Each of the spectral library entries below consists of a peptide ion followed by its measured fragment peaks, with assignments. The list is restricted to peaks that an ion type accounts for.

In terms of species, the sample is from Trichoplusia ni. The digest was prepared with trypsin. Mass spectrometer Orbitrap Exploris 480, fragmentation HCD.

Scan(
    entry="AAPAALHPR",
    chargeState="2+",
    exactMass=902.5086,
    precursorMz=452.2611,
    mz=np.array([141.103, 143.083, 157.110, 169.098, 175.120, 240.136, 255.148, 261.663, 272.173, 283.177, 297.181, 311.174, 322.189, 332.701, 353.222, 372.714, 381.227, 409.233, 416.748, 490.280, 522.318, 576.329, 593.356, 647.370, 664.394, 744.421, 761.447]),
    intensity=np.array([338, 133, 14, 389, 78, 237, 25, 16, 270, 15, 103, 23, 19, 117, 66, 17, 1000, 273, 38, 78, 250, 21, 721, 19, 794, 39, 419]),
    annotation=["int AP-CO", "b2", "y1-H2O", "int AP", "y1", "b3", "y2-NH3", "y4^2+", "y2", "a4", "y5^2+", "b4", "int ALH", "y6^2+", "int PAAL", "y7-NH3^2+", "y7^2+", "y3", "y8^2+", "int PAALH", "y4", "y5-NH3", "y5", "y6-NH3", "y6", "y7-NH3", "y7"]
)
Confidence in the match: 99%

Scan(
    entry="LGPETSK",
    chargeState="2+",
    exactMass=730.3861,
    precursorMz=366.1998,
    mz=np.array([129.103, 130.087, 143.119, 147.114, 171.114, 227.104, 234.147, 281.149, 328.154, 335.195, 385.178, 464.239, 543.279, 561.293, 600.302, 618.314]),
    intensity=np.array([407, 167, 215, 219, 274, 154, 134, 874, 129, 383, 85, 242, 88, 662, 168, 1000]),
    annotation=["y1-H2O", "y1-NH3", "a2", "y1", "b2", "int PE", "y2", "y5^2+", "int PET", "y3", "int GPET", "y4", "y5-H2O", "y5", "y6-H2O", "y6"]
)
Confidence in the match: 99%